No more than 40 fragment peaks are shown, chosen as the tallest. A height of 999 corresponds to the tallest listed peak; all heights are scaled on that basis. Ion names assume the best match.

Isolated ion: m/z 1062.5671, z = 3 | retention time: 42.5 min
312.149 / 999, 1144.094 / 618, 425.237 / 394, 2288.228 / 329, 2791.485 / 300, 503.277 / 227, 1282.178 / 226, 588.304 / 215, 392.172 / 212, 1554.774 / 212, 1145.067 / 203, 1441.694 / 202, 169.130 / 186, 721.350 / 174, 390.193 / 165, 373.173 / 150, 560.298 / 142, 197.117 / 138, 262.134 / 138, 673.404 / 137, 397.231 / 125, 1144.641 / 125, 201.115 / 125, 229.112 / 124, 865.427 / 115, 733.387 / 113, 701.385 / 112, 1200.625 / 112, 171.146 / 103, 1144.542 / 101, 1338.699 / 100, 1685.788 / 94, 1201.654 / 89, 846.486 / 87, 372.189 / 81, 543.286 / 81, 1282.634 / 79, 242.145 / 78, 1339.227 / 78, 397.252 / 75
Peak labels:
262.134	y2
390.193	y3
503.277	y4
733.387	y6
846.486	y7
1144.094	y20^2+
1200.625	y21^2+
1282.178	y22^2+
1338.699	y23^2+
2791.485	y24
372.189	y3-H2O
373.173	y3-NH3
171.146	a2
425.237	int(PVDI)
588.304	int(PVDIY)
701.385	int(PVDIYL)
Call: VVPVDIYLPGC[Carbamidomethyl]APRPETLQYALMVLQDK
Estimated confidence: fairly confident
PTMs: carbamidomethylation on C11; Molecular formula: C145H233N35O41S2; Calculated monoisotopic mass: 3184.6665 Da; Error: +4.1 ppm; Share of listed intensity explained: 43%; Bonds covered: 10 of 27; Source protein: NADH-quinone oxidoreductase subunit B (nuoB, O25851); Position in protein: 116-143; Organism: Helicobacter pylori; Order taken from the database: V1-V4, P9-A21, M23-V24, D27-K28

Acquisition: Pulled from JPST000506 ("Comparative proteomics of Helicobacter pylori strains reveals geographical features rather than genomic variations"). Recorded for this sample: organism: Helicobacter pylori. The proteins underwent trypsin digestion.